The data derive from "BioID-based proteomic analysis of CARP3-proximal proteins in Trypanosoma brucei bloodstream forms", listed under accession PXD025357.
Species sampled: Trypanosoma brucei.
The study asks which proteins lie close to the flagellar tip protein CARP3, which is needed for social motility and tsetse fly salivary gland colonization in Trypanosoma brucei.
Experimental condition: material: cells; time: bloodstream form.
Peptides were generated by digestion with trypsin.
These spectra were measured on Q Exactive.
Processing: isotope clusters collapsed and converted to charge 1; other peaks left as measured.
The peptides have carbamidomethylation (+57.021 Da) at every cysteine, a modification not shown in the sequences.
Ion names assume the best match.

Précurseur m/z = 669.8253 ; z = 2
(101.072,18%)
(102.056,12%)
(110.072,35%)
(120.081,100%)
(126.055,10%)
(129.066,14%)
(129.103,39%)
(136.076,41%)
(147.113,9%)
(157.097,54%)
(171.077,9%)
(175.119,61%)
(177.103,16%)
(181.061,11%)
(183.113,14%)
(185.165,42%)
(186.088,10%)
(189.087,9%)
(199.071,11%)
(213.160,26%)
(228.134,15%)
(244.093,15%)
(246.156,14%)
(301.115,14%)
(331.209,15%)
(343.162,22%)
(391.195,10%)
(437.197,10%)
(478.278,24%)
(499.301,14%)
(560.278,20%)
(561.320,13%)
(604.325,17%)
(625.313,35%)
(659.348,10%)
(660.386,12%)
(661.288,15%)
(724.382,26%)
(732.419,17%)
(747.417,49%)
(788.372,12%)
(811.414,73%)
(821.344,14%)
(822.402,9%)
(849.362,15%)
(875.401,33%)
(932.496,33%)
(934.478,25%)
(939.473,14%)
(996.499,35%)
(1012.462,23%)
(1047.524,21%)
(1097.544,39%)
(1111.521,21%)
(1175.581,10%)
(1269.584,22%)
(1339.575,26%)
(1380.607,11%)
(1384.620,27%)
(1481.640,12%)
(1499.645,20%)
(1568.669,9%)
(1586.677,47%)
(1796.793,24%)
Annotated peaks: 175.119 = y1 +R | 331.209 = y3 +GV | 478.278 = y4 +F | 625.313 = y5 +M[Oxidation] | 724.382 = y6 +V | 811.414 = y7 +S | 939.473 = y8 +Q | 996.499 = y9 +G | 1111.521 = y10 +D | 157.097 = b2 +VG | 228.134 = b3 +A | 343.162 = b4 +D | 660.386 = y6-CH4SO | 747.417 = y7-CH4SO | 932.496 = y9-CH4SO | 1047.524 = y10-CH4SO | 1175.581 = y12-CH4SO | 129.103 = a2 | 244.093 = internal-GAD | 301.115 = internal-DGQ | 101.072 = imm. Q | 120.081 = imm. F
Call: VGADGQSVM[Oxidation]FGVR
Confidence in the match: 0.99
Lower-ranked matches: none
Modifications: oxidation on M9
Calculated monoisotopic mass: 1337.6398 Da
Error: -2.8 ppm
Intensity explained: 48%
Cleavages seen: 10 of 12
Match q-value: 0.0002
Precursor neutral mass: 1337.636 Da